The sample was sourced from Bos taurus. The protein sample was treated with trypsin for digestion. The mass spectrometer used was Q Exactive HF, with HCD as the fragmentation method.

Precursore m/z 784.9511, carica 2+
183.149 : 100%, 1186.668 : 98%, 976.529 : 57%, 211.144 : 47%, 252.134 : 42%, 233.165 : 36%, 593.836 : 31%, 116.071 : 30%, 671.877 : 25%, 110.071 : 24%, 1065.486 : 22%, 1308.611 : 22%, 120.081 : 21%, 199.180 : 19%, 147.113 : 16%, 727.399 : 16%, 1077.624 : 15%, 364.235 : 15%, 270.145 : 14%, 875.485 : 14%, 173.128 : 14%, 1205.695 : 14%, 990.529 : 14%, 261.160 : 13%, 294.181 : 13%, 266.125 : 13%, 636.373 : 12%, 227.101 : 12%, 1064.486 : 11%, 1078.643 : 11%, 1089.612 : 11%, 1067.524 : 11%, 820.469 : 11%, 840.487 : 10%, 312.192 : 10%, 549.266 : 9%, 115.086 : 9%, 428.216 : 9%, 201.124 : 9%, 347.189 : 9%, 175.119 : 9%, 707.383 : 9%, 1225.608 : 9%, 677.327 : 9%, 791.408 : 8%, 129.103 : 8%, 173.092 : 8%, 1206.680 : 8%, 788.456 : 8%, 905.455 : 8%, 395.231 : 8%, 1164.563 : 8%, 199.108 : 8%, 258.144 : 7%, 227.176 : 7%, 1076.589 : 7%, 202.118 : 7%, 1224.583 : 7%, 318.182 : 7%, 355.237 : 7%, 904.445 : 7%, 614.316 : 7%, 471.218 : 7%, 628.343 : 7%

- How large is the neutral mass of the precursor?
  Mass (neutral) 1567.888 Da, computed as (m/z − 1.00728) × 2.

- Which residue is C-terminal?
  It is lysine (K).

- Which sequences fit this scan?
  * ATPLPITSSQLIAEK [near certain, 99%]

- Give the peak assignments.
  147.113 y1, 347.189 y3, 788.456 y7, 875.485 y8, 976.529 y9, 1089.612 y10, 1186.668 y11, 593.836 y11²⁺, 173.092 b2, 270.145 b3, 129.103 y1-H2O, 258.144 y2-H2O, 252.134 b3-H2O, 1205.695 b12-NH3, 294.181 internal TPL-H2O, 312.192 internal TPL, 355.237 internal QLI, 614.316 internal PITSSQ

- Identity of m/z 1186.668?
  That's y11 at m/z 1186.668, in other words the last 11 residues (PITSSQLIAEK), charge 1+.